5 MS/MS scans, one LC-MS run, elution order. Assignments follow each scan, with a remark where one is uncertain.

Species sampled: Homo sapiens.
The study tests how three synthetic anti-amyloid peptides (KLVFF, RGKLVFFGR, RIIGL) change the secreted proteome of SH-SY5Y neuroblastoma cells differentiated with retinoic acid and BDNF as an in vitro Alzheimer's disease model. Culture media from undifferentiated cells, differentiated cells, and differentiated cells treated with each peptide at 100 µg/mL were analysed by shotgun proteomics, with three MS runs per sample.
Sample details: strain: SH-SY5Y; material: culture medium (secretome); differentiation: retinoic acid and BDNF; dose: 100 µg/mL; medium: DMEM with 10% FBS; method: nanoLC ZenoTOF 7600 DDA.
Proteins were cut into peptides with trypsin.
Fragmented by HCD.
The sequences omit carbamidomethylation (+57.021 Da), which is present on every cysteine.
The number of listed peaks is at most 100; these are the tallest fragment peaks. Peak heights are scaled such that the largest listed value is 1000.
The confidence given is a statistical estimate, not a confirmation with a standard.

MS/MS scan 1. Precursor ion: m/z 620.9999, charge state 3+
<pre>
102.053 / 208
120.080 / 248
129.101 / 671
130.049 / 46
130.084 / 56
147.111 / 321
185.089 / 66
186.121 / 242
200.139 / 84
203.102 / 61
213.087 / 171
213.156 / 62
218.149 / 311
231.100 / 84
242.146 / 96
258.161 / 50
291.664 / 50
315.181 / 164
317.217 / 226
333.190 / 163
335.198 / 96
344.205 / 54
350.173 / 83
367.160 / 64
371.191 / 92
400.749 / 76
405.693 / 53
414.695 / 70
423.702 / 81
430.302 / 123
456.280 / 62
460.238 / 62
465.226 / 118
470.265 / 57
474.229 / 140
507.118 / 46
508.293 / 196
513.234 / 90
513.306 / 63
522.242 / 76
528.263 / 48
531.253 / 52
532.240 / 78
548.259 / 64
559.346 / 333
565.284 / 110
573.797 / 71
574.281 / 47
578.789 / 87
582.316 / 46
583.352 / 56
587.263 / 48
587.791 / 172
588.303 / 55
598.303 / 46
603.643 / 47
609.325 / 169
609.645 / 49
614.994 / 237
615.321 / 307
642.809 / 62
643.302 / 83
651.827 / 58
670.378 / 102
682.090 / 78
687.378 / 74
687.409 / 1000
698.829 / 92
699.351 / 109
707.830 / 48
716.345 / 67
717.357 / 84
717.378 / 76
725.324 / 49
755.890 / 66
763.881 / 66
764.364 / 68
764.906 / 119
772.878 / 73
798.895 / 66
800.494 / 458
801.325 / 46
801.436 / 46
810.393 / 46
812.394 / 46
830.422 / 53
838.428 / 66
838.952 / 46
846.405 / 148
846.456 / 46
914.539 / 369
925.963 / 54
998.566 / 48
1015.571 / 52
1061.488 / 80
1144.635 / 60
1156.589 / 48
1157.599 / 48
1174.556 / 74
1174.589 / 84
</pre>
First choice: IIMELDMQSIQDIIAK (0.90)
Annotated peaks: 102.053 (immonium E); 129.101 (y(1)-H2O); 147.111 (y(1)); 200.139 (y(2)-H2O); 218.149 (y(2)); 335.198 (y(6)-H2O++); 344.205 (y(6)++); 400.749 (y(7)++); 508.293 (y(9)++); 559.346 (y(5)); 614.994 (p-H2O+++); 615.321 (p-NH3+++); 670.378 (y(6)-NH3); 687.409 (y(6)); 800.494 (y(7)); 846.405 (b(7)); 998.566 (y(9)-NH3); 1015.571 (y(9)); 1061.488 (b(9)); 1156.589 (b(10)-H2O); 1157.599 (b(10)-H2O iso1); 1174.589 (b(10))
Likely also present: GKFPDATETDLQELVAK, charge 3, m/z 621.33; its peaks: 317.217 (y(3)); 333.190 (b(3)); 430.302 (y(4)); 717.357 (b(7))

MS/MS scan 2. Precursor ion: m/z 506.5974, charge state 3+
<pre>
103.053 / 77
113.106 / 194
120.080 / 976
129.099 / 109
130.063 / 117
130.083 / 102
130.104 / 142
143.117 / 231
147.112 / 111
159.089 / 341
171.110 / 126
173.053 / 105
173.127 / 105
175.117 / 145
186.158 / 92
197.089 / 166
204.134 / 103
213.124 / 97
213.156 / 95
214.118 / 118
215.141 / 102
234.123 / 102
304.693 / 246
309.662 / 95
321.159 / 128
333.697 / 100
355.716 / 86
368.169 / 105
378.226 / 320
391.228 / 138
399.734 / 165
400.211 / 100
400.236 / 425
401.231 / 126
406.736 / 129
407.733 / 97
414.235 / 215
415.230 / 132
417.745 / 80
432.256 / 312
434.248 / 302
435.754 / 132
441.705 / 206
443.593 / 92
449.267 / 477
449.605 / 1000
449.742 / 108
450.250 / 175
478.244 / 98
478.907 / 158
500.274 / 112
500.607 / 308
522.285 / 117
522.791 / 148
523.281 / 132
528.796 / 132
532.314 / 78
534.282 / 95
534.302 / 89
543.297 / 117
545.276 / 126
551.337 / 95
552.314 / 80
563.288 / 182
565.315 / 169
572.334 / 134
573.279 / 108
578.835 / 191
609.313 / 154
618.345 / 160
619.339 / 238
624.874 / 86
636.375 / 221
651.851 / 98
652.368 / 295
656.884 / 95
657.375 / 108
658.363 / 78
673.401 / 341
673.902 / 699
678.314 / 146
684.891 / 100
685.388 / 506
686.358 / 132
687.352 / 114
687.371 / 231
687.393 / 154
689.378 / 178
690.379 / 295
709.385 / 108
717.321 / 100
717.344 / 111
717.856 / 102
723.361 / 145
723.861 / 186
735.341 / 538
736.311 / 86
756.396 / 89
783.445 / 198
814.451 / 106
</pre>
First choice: unknown

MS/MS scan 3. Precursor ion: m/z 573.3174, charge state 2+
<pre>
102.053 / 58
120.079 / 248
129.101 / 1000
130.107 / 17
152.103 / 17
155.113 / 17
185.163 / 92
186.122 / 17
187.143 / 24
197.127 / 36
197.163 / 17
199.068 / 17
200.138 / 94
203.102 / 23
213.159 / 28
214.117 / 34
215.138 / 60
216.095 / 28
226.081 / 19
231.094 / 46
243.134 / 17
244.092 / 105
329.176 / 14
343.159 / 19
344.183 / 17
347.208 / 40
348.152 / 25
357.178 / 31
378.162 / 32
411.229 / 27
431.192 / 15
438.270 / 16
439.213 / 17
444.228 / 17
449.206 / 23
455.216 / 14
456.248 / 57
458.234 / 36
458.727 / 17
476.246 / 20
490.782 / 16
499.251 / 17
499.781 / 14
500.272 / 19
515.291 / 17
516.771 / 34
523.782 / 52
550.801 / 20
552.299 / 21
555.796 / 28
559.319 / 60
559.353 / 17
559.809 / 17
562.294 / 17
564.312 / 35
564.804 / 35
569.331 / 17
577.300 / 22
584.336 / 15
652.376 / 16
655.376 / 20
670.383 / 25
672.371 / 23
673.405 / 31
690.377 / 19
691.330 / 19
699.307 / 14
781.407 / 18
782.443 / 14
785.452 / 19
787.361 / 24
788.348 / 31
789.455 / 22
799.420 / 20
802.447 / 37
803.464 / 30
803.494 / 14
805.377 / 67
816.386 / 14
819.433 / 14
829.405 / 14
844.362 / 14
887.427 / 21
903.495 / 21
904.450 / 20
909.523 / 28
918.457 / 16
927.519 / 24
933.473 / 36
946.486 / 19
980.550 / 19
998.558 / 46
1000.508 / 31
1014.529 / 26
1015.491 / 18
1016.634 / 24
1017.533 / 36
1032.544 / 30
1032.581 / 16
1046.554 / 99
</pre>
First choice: KLQNSVEATR (0.90)
Annotated peaks: 347.208 (y(3)); 458.234 (y(4)-H2O); 476.246 (y(4)); 500.272 (y(9)-H2O++); 564.312 (p-H2O++); 564.804 (p-NH3++); 652.376 (b(6)-H2O); 670.383 (b(6)); 781.407 (b(7)-H2O); 799.420 (b(7)); 887.427 (y(8)-NH3); 904.450 (y(8)); 1000.508 (y(9)-NH3); 1017.533 (y(9))

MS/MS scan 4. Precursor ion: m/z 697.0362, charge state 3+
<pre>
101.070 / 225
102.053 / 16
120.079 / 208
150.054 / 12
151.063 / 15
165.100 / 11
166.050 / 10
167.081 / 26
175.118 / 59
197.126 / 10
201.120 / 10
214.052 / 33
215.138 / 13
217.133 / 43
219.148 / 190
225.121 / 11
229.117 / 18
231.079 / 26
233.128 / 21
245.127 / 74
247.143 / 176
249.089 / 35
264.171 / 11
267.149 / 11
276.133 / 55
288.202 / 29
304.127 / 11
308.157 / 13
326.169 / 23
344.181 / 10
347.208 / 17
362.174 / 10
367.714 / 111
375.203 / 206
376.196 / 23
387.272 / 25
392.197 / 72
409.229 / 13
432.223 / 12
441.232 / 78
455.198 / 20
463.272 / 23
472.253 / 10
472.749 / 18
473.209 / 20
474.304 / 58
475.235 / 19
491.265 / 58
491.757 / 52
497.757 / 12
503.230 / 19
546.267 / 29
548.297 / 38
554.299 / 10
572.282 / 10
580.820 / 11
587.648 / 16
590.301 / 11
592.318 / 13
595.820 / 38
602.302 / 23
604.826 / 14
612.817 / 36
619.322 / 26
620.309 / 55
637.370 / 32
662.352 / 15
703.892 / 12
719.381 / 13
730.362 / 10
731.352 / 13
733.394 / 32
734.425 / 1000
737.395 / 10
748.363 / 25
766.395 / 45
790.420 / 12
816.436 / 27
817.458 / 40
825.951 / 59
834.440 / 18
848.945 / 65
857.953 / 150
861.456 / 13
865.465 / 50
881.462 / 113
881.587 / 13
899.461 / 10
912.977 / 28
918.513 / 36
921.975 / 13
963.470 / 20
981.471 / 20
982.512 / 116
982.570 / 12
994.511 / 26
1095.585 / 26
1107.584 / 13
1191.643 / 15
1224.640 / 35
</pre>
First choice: VFQPFFVELTM[Oxidation]PYSVIR (0.99)
Annotated peaks: 101.070 (immonium Q); 120.079 (immonium F); 175.118 (y(1)); 215.138 (internal-LT); 217.133 (internal-PF-CO); 219.148 (a(2)); 229.117 (internal-VE); 231.079 (internal-TM[Oxidation]-H2O); 245.127 (internal-PF); 247.143 (b(2)); 249.089 (internal-TM[Oxidation]); 276.133 (internal-FQ); 288.202 (y(2)); 326.169 (internal-ELT-H2O); 344.181 (internal-ELT); 347.208 (a(3)); 362.174 (internal-LTM[Oxidation]); 367.714 (y(6)++); 375.203 (b(3)); 387.272 (y(3)); 392.197 (internal-PFF); 432.223 (y(7)-H2O++); 441.232 (y(7)++); 472.253 (b(4)); 474.304 (y(4)); 491.265 (internal-PFFV); 491.757 (y(8)++); 548.297 (y(9)++); 580.820 (y(10)-CH4SO++); 602.302 (b(5)-NH3); 612.817 (y(10)++); 619.322 (b(5)); 620.309 (internal-PFFVE); 637.370 (y(5)); 662.352 (y(11)++); 733.394 (internal-PFFVEL); 734.425 (y(6)); 766.395 (b(6)); 817.458 (y(7)-CH4SO); 825.951 (y(14)-CH4SO++); 848.945 (y(14)-H2O++); 857.953 (y(14)++); 865.465 (b(7)); 881.462 (y(7)); 912.977 (y(15)-H2O++); 921.975 (y(15)++); 982.512 (y(8)); 994.511 (b(8)); 1095.585 (y(9)); 1107.584 (b(9)); 1224.640 (y(10))

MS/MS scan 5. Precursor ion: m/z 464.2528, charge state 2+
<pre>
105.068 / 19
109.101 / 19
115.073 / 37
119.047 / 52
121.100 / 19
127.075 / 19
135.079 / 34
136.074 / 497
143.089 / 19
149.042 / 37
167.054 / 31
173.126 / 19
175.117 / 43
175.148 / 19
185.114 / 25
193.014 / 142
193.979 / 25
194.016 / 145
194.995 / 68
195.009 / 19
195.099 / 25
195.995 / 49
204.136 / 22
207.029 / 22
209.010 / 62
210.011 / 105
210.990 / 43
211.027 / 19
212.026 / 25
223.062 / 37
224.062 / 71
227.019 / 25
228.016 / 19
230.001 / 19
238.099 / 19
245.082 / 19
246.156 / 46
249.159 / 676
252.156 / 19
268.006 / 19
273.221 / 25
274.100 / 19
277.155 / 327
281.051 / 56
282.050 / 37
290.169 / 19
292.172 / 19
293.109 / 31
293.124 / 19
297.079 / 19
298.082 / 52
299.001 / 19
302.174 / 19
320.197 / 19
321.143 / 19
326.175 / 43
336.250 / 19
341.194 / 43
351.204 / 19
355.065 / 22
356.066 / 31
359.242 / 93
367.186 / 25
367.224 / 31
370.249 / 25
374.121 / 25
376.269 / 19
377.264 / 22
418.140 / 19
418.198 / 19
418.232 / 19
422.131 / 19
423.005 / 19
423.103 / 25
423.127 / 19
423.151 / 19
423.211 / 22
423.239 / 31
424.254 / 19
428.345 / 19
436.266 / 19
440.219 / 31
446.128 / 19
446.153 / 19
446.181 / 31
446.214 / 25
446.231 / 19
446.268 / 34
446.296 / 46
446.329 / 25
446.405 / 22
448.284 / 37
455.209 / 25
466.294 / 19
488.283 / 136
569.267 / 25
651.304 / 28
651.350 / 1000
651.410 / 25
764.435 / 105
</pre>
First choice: no peptide assigned
Some peaks fit a peptide that may have been co-isolated: YLYEIAR, charge 2, m/z 464.25; its peaks: 175.117 (y(1)); 246.156 (y(2)); 277.155 (b(2)); 359.242 (y(3)); 440.219 (b(3)); 488.283 (y(4)); 651.350 (y(5)); 764.435 (y(6))